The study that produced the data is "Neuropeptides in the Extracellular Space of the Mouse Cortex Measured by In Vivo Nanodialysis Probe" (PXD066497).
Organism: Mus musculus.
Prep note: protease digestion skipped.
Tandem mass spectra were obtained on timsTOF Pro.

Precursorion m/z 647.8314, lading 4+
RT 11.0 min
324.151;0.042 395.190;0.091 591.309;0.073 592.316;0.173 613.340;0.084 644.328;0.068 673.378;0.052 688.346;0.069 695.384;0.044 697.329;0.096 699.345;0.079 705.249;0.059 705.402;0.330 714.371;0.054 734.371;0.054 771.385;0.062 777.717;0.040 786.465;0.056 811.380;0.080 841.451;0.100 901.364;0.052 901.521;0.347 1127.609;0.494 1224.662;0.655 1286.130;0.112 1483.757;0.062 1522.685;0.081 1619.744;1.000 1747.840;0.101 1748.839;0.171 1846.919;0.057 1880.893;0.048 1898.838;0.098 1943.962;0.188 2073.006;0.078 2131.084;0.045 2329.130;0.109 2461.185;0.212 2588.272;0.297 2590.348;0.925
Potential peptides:
- KMKQEPVKPEEGRDMANRIGAFG - 90%
Modified residues: none
Theoretical neutral mass: 2587.2999 Da
Mass error: -1.3 ppm
Matched intensity: 33%
Backbone bonds with an ion: 8 of 22
Source protein: Transforming protein RhoA (Rhoa, Q9QUI0)
Species: Mus musculus
Identified fragments: [(697.329, "y13^2+"), (841.451, "b7"), (1522.685, "y14"), (1619.744, "y15"), (1747.840, "y16"), (1748.839, "y16 isotope"), (1846.919, "y17"), (1943.962, "y18"), (2073.006, "y19"), (2329.130, "y21"), (2588.272, "p")]